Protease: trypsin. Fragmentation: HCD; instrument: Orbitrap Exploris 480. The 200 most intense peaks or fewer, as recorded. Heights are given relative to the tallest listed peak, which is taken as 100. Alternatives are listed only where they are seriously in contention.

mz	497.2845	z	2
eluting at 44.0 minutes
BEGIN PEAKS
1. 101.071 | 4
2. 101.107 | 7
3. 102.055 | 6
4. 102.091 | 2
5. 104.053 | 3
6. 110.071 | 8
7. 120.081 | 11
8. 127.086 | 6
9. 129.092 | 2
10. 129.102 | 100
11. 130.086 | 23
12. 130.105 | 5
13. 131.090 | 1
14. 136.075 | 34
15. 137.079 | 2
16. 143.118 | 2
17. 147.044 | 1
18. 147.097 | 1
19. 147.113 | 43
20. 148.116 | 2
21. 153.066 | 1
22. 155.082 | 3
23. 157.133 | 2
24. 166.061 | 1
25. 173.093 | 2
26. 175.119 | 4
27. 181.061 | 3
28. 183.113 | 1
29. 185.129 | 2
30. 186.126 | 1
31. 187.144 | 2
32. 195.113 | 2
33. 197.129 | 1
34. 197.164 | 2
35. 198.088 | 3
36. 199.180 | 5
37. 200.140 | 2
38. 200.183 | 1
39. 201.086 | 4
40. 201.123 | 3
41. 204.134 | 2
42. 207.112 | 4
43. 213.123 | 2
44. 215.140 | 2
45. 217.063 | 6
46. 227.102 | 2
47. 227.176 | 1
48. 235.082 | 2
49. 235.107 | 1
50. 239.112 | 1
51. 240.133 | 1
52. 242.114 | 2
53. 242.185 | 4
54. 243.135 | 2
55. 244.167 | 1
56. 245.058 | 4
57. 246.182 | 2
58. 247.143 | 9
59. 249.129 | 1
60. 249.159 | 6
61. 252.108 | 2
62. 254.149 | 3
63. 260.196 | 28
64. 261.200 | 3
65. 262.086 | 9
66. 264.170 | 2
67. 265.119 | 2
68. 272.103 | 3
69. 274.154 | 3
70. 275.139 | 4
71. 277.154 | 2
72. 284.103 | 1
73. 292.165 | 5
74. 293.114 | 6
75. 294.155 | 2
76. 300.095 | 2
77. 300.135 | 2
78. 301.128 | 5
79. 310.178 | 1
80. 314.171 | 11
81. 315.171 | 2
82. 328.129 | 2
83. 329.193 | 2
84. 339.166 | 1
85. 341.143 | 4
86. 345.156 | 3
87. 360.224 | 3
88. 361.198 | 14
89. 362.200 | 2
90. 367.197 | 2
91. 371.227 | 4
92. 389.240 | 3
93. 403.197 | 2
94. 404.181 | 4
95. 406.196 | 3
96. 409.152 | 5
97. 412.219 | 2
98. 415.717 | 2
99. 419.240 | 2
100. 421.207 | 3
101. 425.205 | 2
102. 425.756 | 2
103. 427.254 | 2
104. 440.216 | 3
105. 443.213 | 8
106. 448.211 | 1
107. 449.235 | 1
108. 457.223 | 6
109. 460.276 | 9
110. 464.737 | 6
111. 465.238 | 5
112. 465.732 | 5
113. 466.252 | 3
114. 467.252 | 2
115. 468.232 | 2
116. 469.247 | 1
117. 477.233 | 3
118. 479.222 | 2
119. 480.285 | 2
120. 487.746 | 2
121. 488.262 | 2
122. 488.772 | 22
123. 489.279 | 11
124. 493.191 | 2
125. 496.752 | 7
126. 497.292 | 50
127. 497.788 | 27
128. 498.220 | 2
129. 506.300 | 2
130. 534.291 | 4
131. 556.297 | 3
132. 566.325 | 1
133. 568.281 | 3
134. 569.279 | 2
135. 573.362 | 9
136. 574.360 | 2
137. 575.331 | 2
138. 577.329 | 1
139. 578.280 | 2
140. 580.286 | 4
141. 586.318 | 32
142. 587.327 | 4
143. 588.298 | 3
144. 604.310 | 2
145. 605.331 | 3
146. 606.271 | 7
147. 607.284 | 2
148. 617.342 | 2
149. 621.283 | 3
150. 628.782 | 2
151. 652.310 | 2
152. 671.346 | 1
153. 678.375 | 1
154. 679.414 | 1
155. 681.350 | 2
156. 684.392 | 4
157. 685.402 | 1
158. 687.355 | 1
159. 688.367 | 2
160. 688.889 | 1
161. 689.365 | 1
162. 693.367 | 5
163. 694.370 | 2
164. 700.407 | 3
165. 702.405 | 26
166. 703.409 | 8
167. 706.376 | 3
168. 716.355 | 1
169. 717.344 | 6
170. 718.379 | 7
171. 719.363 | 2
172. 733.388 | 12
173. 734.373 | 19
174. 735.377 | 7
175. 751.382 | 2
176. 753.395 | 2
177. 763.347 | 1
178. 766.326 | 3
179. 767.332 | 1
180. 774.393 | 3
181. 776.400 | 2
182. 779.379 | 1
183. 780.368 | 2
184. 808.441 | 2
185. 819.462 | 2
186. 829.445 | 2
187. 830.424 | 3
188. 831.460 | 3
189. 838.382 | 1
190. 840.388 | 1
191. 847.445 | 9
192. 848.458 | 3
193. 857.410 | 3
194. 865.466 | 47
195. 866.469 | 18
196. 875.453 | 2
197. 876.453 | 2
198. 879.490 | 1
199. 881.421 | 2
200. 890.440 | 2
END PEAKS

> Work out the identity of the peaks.
- a(1), 101.107
- E immonium, 102.055
- y(1)-H2O, 129.102
- y(1)-NH3, 130.086
- y(1)-H2O M+1, 130.105
- y(1)-NH3 M+1, 131.090
- Y immonium, 136.075
- Y immonium M+1, 137.079
- y(1), 147.113
- y(1) M+1, 148.116
- int. IA-CO, 157.133
- int. AE-CO, 173.093
- int. IA, 185.129
- int. AE, 201.086
- int. EI-CO, 215.140
- y(2)-H2O, 242.185
- int. EI, 243.135
- y(2), 260.196
- y(2) M+1, 261.200
- a(2), 264.170
- int. YE-CO, 265.119
- b(2)-H2O, 274.154
- b(2)-NH3, 275.139
- b(2), 292.165
- int. YE, 293.114
- int. EIA, 314.171
- int. EIA M+1, 315.171
- y(3)-H2O, 371.227
- y(3), 389.240
- b(3)-H2O, 403.197
- b(3)-NH3, 404.181
- int. YEI, 406.196
- b(7)-NH3++, 415.717
- b(3), 421.207
- int. IAEI, 427.254
- int. EIAE, 443.213
- y(4), 460.276
- int. YEIA, 477.233
- parent-NH3++, 488.772
- a(4), 506.300
- b(4), 534.291
- y(5), 573.362
- y(5) M+1, 574.360
- b(5)-NH3, 588.298
- b(5), 605.331
- y(6)-H2O, 684.392
- y(6)-H2O M+1, 685.402
- y(6), 702.405
- y(6) M+1, 703.409
- a(6), 706.376
- b(6)-H2O, 716.355
- b(6)-NH3, 717.344
- b(6), 734.373
- b(6) M+1, 735.377
- b(7)-H2O, 829.445
- b(7)-NH3, 830.424
- y(7), 865.466
- y(7) M+1, 866.469

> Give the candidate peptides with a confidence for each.
KYEIAEIK [0.99]
Probable second peptide in the scan: M[+15.9949]NFPENVK, charge 2, m/z 497.74; its peaks: y(2) 246.182, b(2) 262.086, y(3) 360.224, b(3) 409.152, y(5) 586.318, y(6) 733.388